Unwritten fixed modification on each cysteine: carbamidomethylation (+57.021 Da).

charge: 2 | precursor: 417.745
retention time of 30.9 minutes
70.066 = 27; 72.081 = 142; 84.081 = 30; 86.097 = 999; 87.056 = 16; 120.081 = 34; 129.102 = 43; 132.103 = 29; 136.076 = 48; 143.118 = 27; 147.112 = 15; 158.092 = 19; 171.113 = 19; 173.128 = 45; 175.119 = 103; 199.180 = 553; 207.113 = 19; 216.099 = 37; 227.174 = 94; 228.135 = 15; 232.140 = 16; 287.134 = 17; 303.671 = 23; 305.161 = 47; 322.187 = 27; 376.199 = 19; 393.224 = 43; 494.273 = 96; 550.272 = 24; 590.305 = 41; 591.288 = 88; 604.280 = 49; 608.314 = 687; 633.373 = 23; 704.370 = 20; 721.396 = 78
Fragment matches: immonium L/I = 86.097, immonium N = 87.056, immonium F = 120.081, y1-NH3 = 158.092, y1 = 175.119, a2 = 199.180, internal NT = 216.099, b2 = 227.174, internal IN = 228.135, internal NTA = 287.134, y2-NH3 = 305.161, y2 = 322.187, y3-NH3 = 376.199, y3 = 393.224, y4 = 494.273, y5-H2O = 590.305, y5-NH3 = 591.288, y5 = 608.314, y6-NH3 = 704.370, y6 = 721.396
Sequence: LINTAFR - 99%
Mods: none | Formula: C38H63N11O10 | Theoretical neutral mass: 833.4759 Da | Explained intensity: 84% | Observed mass: 833.475 Da

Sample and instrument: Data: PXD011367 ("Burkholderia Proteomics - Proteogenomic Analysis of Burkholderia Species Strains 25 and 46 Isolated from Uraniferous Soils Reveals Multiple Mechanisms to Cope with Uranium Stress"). The sample was taken from Burkholderia sp. H5.7(2011). Sample details: strain: SRS-46; genome: SAMN08567954; material: cells; treatment: uranyl nitrate; dose: 1000 µM uranium; time: 1 day; medium: 4 M medium with 0.04% yeast extract. The proteins were cleaved with trypsin. Spectrometer: Q Exactive.